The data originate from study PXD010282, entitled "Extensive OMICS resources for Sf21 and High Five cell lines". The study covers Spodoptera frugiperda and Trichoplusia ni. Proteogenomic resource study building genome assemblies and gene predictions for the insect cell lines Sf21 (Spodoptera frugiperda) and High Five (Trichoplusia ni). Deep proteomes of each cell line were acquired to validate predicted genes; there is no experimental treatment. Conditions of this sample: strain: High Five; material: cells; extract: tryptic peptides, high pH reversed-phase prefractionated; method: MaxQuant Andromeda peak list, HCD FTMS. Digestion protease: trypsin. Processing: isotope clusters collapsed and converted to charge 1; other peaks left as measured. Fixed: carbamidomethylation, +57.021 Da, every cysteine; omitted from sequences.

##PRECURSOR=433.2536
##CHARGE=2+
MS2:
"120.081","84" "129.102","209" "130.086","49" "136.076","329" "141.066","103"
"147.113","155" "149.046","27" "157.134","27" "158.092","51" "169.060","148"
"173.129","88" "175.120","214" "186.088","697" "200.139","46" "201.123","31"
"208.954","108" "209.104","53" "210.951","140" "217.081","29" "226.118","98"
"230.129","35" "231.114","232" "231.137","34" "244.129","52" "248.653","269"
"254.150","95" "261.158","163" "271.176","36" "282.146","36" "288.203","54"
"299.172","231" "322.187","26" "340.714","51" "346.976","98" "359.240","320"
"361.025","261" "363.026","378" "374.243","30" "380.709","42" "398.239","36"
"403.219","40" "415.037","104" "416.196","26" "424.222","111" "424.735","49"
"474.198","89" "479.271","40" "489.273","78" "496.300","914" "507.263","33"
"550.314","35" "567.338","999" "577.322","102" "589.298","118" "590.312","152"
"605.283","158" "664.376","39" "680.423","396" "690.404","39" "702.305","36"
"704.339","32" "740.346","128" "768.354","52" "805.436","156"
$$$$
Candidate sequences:
#1 ANLAHALR [very high, 99%]
Mods: none; Calculated monoisotopic mass: 864.4930 Da; Precursor mass error: -0.4 ppm; Explained intensity: 51%; Backbone bonds with an ion: 6 of 7; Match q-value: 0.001; Source protein: Elongation factor 1-beta' (LOC113507643, A0A7E5WZM8); Residues: 47-54; Organism: Trichoplusia ni; Termini: one end was not made by the enzyme; Order not shown by the fragments: A1-N2
Peak annotations:
| m/z | ion |
|---|---|
| 158.092 | a2 |
| 169.060 | b2-NH3 |
| 175.120 | y1 |
| 186.088 | b2 |
| 209.104 | internal AH |
| 248.653 | y4++ |
| 271.176 | a3 |
| 282.146 | b3-NH3 |
| 288.203 | y2 |
| 299.172 | b3 |
| 322.187 | internal LAH |
| 340.714 | y6++ |
| 359.240 | y3 |
| 479.271 | y4-NH3 |
| 496.300 | y4 |
| 507.263 | b5 |
| 550.314 | y5-NH3 |
| 567.338 | y5 |
| 680.423 | y6 |